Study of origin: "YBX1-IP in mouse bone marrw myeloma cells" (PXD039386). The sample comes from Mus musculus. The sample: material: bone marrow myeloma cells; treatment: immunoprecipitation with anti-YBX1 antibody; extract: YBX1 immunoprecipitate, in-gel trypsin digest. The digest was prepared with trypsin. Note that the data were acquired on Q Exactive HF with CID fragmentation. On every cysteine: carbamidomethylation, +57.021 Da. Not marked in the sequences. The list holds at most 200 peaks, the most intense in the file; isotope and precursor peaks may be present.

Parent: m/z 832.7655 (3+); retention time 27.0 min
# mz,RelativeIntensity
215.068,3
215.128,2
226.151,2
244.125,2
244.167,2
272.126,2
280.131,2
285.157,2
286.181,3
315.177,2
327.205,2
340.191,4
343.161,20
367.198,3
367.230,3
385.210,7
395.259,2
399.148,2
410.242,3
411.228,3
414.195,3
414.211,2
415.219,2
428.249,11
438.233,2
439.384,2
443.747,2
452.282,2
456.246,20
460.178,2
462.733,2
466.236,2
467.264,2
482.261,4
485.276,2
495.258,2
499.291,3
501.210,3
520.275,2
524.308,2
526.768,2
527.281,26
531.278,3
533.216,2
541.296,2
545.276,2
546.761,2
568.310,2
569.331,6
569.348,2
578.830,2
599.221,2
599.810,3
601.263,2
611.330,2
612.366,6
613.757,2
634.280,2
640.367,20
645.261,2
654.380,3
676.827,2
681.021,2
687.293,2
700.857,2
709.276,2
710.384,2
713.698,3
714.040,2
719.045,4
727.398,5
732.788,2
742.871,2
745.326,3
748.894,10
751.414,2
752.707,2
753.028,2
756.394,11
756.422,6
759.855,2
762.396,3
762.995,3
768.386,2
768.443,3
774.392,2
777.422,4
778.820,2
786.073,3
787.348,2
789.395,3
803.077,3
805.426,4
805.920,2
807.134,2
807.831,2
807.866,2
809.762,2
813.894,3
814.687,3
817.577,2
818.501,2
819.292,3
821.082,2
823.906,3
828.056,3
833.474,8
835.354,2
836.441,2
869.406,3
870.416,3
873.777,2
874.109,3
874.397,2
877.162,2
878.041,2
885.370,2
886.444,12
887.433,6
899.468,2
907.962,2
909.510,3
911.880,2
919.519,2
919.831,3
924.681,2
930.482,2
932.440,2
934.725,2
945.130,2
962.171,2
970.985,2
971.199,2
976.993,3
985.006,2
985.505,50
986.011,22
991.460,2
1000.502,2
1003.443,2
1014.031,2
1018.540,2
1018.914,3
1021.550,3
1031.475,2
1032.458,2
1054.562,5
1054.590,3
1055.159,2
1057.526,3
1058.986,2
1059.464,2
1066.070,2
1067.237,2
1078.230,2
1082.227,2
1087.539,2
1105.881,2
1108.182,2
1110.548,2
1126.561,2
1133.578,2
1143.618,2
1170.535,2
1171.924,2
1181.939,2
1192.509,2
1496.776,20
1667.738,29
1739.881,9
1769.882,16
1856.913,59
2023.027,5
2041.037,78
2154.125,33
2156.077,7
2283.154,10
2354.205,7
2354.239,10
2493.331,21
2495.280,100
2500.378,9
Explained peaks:
m/z 2041.037: y18
m/z 1856.913: y16
m/z 985.505: y17 2+
m/z 2154.125: y19
m/z 527.281: b6
m/z 986.011: y17 2+ isotope
m/z 456.246: b5
m/z 1496.776: y13
m/z 640.367: b7
m/z 343.161: b4
m/z 1769.882: y15
m/z 756.394: y6
m/z 428.249: a5
m/z 2283.154: y20
m/z 748.894: y13 2+
m/z 385.210: internal-AAEL
m/z 2354.205: y21
m/z 887.433: b9
m/z 1054.562: y9
m/z 2023.027: y18-H2O
m/z 727.398: b8
m/z 805.426: y14 2+
m/z 869.406: b9-H2O
m/z 499.291: a6
m/z 976.993: y17-NH3 2+
m/z 870.416: b9-H2O isotope
m/z 438.233: b5-H2O
m/z 1000.502: b10
m/z 1133.578: y20-NH3 2+
m/z 272.126: internal-AAE
Ranked matches:
1) AAAELALSCLPHAHALNPNEIQR - 99%
Mods: only the fixed ones
Mass error: +1.7 ppm
Matched intensity: 46%
Cleavages seen: 11 of 22
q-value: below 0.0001
Protein's organism: Mus musculus
Measured neutral mass: 2495.275 Da
Residues whose order the peaks leave open: P11-H14, A15-N17, P18-R23